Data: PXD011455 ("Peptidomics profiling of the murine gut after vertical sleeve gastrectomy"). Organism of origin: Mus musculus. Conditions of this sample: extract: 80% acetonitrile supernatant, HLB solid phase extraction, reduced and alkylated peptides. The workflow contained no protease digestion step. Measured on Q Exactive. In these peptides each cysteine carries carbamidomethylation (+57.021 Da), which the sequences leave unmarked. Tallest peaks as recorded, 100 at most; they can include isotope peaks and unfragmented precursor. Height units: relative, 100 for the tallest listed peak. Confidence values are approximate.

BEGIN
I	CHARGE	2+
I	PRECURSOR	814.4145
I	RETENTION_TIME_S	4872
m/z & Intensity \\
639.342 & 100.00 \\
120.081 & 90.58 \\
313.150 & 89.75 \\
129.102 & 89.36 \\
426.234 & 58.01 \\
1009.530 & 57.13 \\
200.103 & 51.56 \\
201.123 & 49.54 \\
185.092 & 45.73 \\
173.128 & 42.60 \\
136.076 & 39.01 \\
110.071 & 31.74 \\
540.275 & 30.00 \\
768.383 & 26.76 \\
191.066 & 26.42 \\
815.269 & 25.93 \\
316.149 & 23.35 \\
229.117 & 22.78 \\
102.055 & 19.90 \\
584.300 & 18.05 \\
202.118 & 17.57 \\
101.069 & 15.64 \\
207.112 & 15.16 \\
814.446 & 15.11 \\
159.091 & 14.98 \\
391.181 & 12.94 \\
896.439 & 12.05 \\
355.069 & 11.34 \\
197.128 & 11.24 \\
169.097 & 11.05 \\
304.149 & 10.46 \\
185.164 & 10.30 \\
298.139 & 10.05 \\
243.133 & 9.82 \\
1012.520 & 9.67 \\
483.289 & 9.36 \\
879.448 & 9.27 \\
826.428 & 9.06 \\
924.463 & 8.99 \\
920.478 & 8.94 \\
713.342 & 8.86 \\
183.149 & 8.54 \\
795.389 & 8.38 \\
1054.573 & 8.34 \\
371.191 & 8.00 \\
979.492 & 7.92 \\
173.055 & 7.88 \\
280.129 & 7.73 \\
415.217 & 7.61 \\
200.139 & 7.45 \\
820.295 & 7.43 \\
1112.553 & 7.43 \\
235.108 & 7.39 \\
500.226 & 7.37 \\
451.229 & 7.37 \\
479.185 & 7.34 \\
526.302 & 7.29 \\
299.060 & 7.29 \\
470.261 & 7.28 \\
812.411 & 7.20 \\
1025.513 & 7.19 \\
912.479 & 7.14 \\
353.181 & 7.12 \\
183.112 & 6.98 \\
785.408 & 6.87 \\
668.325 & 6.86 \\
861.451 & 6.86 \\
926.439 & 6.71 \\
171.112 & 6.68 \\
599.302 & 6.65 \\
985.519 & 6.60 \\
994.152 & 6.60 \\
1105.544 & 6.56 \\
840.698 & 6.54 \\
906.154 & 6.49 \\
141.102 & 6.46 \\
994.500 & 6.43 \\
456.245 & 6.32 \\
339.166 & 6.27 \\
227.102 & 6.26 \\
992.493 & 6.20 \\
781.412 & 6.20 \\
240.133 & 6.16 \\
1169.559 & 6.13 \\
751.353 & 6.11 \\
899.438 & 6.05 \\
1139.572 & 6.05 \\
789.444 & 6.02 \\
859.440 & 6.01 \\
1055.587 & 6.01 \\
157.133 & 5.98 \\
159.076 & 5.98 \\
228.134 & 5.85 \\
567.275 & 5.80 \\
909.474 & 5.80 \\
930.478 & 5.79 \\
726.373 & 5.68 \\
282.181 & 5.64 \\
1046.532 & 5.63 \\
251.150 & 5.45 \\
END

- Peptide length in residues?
  Residues: 15.

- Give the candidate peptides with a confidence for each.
  [Acetyl]-AAQLNVEQLEVSLDG, 0.99

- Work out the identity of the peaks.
  639.342: b6 | 313.150: b3 | 426.234: b4 | 1009.530: b9 | 185.092: b2 | 540.275: b5 | 768.383: b7 | 191.066: y2 | 316.149: int EVS | 102.055: imm E | 101.069: imm Q | 391.181: y4 | 896.439: b8 | 304.149: y3 | 298.139: int EVS-H2O | 371.191: int EQL | 173.055: y2-H2O | 415.217: int VSLD | 470.261: int VEQL | 353.181: int EQL-H2O | 456.245: int LNVE | 992.493: b9-NH3 | 751.353: b7-NH3

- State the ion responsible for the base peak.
  The ion observed at m/z 639.342 is b6. It represents the first 6 residues (AAQLNV), charge 1+.

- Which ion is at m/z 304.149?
  Ion y3 is the peak at m/z 304.149: the last 3 residues (LDG), charge 1+.

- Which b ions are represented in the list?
  b2, b3, b4, b5, b6, b7, b8 and b9.

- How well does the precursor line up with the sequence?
  Calculated m/z: 814.4123; error: +2.7 ppm.